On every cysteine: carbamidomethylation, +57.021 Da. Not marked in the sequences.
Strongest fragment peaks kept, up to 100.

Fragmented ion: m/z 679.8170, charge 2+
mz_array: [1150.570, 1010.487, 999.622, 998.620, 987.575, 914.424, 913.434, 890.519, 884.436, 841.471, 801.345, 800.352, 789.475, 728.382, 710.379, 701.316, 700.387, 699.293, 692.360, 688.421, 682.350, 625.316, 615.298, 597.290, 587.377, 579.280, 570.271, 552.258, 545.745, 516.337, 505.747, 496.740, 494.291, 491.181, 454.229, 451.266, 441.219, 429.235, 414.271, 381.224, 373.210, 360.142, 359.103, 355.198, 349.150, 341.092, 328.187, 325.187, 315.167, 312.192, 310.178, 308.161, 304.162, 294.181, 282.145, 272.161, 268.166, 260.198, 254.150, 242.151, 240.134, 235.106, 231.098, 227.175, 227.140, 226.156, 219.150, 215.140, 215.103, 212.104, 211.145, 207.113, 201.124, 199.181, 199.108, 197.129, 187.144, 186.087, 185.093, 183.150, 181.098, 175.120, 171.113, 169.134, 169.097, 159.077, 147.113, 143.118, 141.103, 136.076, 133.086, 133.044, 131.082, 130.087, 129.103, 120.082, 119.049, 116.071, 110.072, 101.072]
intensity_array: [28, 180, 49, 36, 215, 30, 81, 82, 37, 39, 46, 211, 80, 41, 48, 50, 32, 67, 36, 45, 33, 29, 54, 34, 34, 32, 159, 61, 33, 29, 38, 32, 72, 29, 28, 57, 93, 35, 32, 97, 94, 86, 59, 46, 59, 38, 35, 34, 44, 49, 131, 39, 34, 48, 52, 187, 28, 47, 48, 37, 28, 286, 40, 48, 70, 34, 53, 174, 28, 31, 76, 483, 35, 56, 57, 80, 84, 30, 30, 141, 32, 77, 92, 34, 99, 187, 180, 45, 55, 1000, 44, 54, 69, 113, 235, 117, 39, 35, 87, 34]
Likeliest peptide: YANPLTEEMYK - 99%
Mods: none; Formula: C61H91N13O20S; Monoisotopic mass: 1357.6224 Da; Precursor mass error: -2.2 ppm; Share of listed intensity explained: 44%; Source protein: Ferrochelatase (NCU08291, Q7SA94); Protein positions: 148-158; Organism: Neurospora crassa; Neutral mass: 1357.619 Da
Marked peaks:
147.113 → y1 +K
310.178 → y2 +Y
441.219 → y3 +M
699.293 → y5 +EE
800.352 → y6 +T
913.434 → y7 +L
1010.487 → y8 +P
505.747 → y8++
235.106 → b2 +YA
349.150 → b3 +N
129.103 → y1-H2O
130.087 → y1-NH3
552.258 → y4-H2O
496.740 → y8-H2O++
207.113 → a2
294.181 → PLT-H2O internal
312.192 → PLT internal
325.187 → NPL internal
360.142 → TEE internal
491.181 → TEEM internal
701.316 → PLTEEM internal
136.076 → Y immonium

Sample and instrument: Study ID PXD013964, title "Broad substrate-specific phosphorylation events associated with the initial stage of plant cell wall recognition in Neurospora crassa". The sample was prepared from Neurospora crassa. Conditions of this sample: strain: FGSC 2489; genotype: wild type; medium: Vogel's salts, pre-grown on 2% sucrose; treatment: cellobiose; dose: 0.5%; time: 2 minute. Digestion enzyme: trypsin. Tandem mass spectra were obtained on Q Exactive.